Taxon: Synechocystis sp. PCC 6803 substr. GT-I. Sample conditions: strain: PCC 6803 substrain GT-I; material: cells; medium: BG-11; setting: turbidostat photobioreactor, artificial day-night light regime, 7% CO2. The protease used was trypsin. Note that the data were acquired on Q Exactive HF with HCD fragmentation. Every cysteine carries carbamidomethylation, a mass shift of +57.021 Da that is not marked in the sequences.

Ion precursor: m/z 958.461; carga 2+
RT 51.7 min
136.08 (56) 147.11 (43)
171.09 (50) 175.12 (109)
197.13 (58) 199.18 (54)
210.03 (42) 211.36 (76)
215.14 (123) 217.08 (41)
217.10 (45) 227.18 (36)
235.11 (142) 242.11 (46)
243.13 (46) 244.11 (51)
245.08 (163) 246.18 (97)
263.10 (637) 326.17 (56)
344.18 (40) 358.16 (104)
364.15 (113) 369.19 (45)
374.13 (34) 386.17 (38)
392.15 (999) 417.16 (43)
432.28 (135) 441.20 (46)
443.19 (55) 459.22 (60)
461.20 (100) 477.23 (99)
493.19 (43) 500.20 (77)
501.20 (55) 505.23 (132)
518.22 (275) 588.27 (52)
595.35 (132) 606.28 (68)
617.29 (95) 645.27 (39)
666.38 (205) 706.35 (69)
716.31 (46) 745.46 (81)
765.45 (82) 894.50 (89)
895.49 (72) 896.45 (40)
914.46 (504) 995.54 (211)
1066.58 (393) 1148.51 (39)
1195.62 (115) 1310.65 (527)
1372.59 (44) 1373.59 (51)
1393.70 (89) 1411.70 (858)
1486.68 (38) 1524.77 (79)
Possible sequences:
* FDEITN[Deamidated]EATEVAYSVVK [confident]
Modifications: deamidation on N6; Elemental formula: C85H130N18O32; Calculated monoisotopic mass: 1914.9099 Da; Intensity explained: 71%; Organism: Synechocystis sp.; Observed mass: 1914.907 Da; Order not fixed by the main ion series: F1-D2, S14-V15
Marked peaks:
392.15,b3
1411.70,y13
263.10,b2
1310.65,y12
1066.58,y10
995.54,y9
666.38,y6
245.08,int DE
235.11,a2
432.28,y4
505.23,b4
595.35,y5
215.14,int IT
1195.62,y11
364.15,a3
358.16,int DEI
477.23,a4
246.18,y2
894.50,y8
765.45,y7
1524.77,y14
706.35,y13^2
606.28,b5
197.13,int IT-H2O
136.08,imm(Y)
326.17,int EIT-H2O
588.27,b5-H2O
243.13,int EI
417.16,int TN[Deamidated]EA
147.11,y1
217.08,int TN[Deamidated]
344.18,int EIT
374.13,b3-H2O